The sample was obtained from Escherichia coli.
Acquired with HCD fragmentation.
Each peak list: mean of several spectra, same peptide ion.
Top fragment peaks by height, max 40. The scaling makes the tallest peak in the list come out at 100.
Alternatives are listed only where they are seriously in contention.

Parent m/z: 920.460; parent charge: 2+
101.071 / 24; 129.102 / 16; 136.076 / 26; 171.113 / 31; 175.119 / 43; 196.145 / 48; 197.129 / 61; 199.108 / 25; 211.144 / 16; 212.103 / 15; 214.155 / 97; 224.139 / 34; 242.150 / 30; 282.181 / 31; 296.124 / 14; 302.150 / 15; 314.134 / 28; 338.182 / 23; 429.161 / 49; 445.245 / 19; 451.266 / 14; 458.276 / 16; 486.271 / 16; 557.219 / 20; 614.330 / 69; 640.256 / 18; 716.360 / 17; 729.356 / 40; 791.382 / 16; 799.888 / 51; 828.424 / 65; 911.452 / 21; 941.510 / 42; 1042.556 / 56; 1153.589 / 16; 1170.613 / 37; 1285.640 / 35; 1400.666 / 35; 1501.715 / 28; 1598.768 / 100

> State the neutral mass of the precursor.
Neutral mass = 2 × (m/z − 1.00728) = 1838.905 Da.

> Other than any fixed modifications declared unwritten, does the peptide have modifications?
No, none.

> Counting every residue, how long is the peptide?
Its length is 15 residues.

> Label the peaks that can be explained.
a1	101.071
imm. Y	136.076
internal-PT-CO	171.113
y1	175.119
internal-PT	199.108
internal-LP	211.144
a2	214.155
b2-H2O	224.139
b2	242.150
internal-PTD-H2O	296.124
internal-PTD	314.134
y2	338.182
internal-PTDD	429.161
y3	451.266
internal-PTDDQ	557.219
y4	614.330
y5	729.356
y13-NH3++	791.382
y13++	799.888
y6	828.424
prec-H2O++	911.452
y7	941.510
y8	1042.556
y9-NH3	1153.589
y9	1170.613
y10	1285.640
y11	1400.666
y12	1501.715
y13	1598.768

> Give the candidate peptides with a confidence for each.
- QLPTDDQTIVDYLYR (0.99)

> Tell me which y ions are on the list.
y1, y2, y3, y4, y5, y6, y7, y8, y9, y10, y11, y12 and y13.

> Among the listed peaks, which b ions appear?
b2.